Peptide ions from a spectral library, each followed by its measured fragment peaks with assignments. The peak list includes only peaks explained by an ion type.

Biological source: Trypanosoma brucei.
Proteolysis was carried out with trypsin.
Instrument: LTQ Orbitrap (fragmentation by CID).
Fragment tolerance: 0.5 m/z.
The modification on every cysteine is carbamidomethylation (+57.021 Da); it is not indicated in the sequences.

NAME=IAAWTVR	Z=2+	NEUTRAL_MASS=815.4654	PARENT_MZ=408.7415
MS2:
175.17  2 (y1+), 185.06  24 (b2+), 274.20  3 (y2+),
316.60  9 (y5++), 375.36  18 (y3+), 376.39  3 (y3+ iso1),
561.36  27 (y4+), 562.28  6 (y4+ iso1), 632.30  100 (y5+),
633.42  31 (y5+ iso1), 703.39  10 (y6+), 704.44  5 (y6+ iso1)
$$$$
Conf.: near certain

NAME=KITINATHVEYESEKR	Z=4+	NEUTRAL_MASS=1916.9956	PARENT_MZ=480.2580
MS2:
260.22  15 (y4++), 393.05  19 (y9+++), 426.72  11 (y10+++),
456.46  11 (b4+), 470.88  36 (y7++), 520.49  19 (y8++),
559.91  44 (y14+++), 589.06  31 (y9++), 597.38  53 (y15+++),
675.10  17 (y11++), 723.09  12 (y12-H2O++), 732.06  100 (y12++),
788.64  32 (y13++)
$$$$
Conf.: near certain

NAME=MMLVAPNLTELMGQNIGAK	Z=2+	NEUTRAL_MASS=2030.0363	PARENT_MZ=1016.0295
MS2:
370.28  5 (y4-H2O+), 518.15  6 (a5+), 546.08  11 (b5+),
687.41  19 (y7+), 729.32  4 (a7+), 743.51  14 (y14++),
778.94  10 (y15++), 818.46  15 (y8+), 819.47  8 (y8+ iso1),
828.46  8 (y16++), 931.48  15 (y9+), 1060.53  18 (y10+),
1100.38  6 (b10+), 1161.52  17 (y11+), 1162.52  5 (y11+ iso1),
1213.66  11 (b11+), 1274.40  9 (y12+), 1344.59  7 (b12+),
1345.65  7 (b12+ iso1), 1401.48  6 (b13+), 1485.73  100 (y14+),
1486.75  68 (y14+ iso1), 1556.81  25 (y15+), 1557.80  22 (y15+ iso1),
1655.94  11 (y16+), 1756.75  18 (b16+), 1757.76  10 (b16+ iso1)
$$$$
Conf.: near certain